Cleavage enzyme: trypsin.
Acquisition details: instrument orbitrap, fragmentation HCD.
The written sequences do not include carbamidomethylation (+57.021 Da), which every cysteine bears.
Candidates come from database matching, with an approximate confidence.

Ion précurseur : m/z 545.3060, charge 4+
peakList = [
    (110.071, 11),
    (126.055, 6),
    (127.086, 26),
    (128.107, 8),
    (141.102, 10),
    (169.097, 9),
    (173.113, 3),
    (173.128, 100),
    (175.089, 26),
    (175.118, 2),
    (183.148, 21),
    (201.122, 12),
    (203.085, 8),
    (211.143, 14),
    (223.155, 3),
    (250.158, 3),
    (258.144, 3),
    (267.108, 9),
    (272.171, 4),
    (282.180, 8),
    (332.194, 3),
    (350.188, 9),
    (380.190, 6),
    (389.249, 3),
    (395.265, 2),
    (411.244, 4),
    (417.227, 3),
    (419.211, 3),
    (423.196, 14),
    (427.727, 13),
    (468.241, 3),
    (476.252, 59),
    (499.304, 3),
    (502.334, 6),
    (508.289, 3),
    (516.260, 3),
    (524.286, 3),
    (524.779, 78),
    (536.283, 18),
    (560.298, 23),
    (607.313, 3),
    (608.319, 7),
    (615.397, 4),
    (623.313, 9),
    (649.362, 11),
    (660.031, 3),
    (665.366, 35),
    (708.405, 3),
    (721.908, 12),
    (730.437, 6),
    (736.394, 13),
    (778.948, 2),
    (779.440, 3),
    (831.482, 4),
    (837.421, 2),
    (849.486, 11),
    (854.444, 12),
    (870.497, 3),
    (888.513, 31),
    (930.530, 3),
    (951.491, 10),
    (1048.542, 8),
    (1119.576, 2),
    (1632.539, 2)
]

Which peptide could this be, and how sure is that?
1. SIGVEHILPIAPPPQ[+0.9840]EARPR [good, 95%]

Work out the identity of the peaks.
* 110.071 = immonium H
* 141.102 = internal AP-CO
* 169.097 = internal AP
* 173.128 = a2+
* 175.118 = y1+
* 183.148 = internal LP-CO
* 201.122 = b2+
* 211.143 = internal LP
* 250.158 = y4++
* 258.144 = b3+
* 267.108 = internal EH
* 272.171 = y2+
* 282.180 = internal PIA
* 350.188 = y9+++
* 380.190 = internal EHI
* 395.265 = internal LPIA
* 411.244 = y3-NH3+
* 419.211 = y7-NH3++
* 423.196 = internal GVEH
* 427.727 = y7++
* 468.241 = b5-H2O+
* 476.252 = y8++
* 499.304 = y4+
* 524.779 = y9++
* 560.298 = y10++
* 608.319 = y11-NH3++
* 623.313 = b6+
* 660.031 = y18+++
* 665.366 = y12++
* 708.405 = a7+
* 721.908 = y13++
* 736.394 = b7+
* 837.421 = y7-NH3+
* 849.486 = b8+
* 854.444 = y7+
* 951.491 = y8+
* 1048.542 = y9+

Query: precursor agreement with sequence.
That is an error of -0.4 ppm, since the calculated m/z is 545.3062.